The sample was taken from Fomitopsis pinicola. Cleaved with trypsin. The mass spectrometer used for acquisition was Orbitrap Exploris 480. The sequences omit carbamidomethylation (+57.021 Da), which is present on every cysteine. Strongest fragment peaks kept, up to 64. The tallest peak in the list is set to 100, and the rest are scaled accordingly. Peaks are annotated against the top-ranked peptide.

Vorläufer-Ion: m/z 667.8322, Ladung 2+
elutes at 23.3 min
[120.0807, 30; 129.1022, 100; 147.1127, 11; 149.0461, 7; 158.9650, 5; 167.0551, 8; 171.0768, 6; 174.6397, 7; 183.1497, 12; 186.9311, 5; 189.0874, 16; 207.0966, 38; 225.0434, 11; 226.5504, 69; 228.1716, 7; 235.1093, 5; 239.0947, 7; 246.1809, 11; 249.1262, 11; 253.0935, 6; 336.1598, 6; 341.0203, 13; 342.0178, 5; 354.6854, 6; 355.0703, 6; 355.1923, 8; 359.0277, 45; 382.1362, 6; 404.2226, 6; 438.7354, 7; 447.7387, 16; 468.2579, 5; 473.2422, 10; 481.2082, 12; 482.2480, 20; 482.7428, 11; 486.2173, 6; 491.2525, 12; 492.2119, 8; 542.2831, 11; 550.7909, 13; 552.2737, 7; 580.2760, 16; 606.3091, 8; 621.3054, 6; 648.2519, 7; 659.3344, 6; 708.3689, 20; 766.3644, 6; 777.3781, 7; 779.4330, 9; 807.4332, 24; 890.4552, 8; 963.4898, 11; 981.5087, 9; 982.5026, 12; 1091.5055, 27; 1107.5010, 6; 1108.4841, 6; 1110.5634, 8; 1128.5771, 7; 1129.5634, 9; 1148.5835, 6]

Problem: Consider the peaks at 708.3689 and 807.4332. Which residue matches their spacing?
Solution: Gap of 99.0643 observed, consistent with residue mass 99.0684 for valine (V).

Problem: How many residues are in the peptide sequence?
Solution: 12 residues.

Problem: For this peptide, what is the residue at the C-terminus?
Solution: Serine [S].

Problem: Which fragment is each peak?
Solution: 207.0966 -> y(2), 1107.5010 -> y(10), 228.1716 -> b(2), 708.3689 -> b(6), 354.6854 -> b(6)²⁺, 807.4332 -> b(7), 404.2226 -> b(7)²⁺, 447.7387 -> b(8)²⁺, 981.5087 -> b(9), 491.2525 -> b(9)²⁺, 1128.5771 -> b(10), 189.0874 -> y(2)-H2O, 336.1598 -> y(3)-H2O, 438.7354 -> b(8)-H2O²⁺, 963.4898 -> b(9)-H2O, 482.2480 -> b(9)-H2O²⁺, 482.7428 -> b(9)-NH3²⁺, 1110.5634 -> b(10)-H2O, 606.3091 -> b(11)-H2O²⁺, 382.1362 -> internal EDH, 481.2082 -> internal VEDH, 120.0807 -> Imm-F

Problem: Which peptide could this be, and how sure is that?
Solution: KVVEDHVSSFTS (prob. 99%)

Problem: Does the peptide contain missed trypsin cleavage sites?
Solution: Missed cleavage count: 1; located after K1.

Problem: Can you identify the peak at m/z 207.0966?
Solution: m/z 207.0966 is y(2): the last 2 residues (TS), charge 1+.

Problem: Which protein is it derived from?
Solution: ATP synthase subunit alpha (DAEQUDRAFT_696683, A0A165MIZ7, Daedalea quercina), residues 533 to 544.

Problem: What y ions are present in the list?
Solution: y2 and y10.